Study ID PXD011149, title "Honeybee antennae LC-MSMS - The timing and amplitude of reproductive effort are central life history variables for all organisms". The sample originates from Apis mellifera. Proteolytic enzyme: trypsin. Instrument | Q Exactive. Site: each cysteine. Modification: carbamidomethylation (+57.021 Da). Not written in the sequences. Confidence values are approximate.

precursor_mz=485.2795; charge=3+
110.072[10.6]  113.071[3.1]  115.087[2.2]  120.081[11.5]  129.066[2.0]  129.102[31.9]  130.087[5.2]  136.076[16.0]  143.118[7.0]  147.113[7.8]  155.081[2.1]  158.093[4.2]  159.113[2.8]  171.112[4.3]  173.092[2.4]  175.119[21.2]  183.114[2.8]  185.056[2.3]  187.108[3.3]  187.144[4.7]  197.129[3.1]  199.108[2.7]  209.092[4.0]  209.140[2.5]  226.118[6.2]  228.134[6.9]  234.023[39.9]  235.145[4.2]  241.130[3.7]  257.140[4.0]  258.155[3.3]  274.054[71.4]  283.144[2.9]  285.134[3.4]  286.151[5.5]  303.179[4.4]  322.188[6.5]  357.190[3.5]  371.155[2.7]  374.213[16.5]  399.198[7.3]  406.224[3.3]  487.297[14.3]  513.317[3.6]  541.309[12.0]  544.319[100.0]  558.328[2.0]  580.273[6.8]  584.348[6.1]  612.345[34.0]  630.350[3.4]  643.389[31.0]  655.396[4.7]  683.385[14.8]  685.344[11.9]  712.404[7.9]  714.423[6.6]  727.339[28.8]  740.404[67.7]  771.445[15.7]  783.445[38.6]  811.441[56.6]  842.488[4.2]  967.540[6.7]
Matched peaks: 175.119 y1+ +R; 303.179 y2+ +Q; 374.213 y3+ +A; 487.297 y4+ +L; 544.319 y5+ +G; 643.389 y6+ +V; 714.423 y7+ +A; 771.445 y8+ +G; 842.488 y9+ +A; 258.155 b2+ +TR; 541.309 b5+ +PSV; 612.345 b6+ +A; 683.385 b7+ +A; 740.404 b8+ +G; 811.441 b9+ +A; 406.224 b9++; 967.540 b11+ +VG; 158.093 y1-NH3+; 286.151 y2-NH3+; 357.190 y3-NH3+; 241.130 b2-NH3+; 513.317 a5+; 584.348 a6+; 712.404 a8+; 783.445 a9+; 129.066 int(AG); 143.118 int(VA-CO); 159.113 int(SV-CO); 171.112 int(VA); 187.108 int(SV); 228.134 int(GAV)
Proposed peptides:
1) TRPSVAAGAVGLAQR (confidence 0.99)
Theoretical neutral mass: 1452.8161 Da; Bond coverage: 11 of 14; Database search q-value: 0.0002; Source protein: Medium-chain specific acyl-CoA dehydrogenase, mitochondrial (408567, A0A7M7R2U7); Position in protein: 275-289; Species: Apis mellifera; Measured neutral mass: 1452.817 Da; Residues the ladder does not order: T1-R2, P3-V5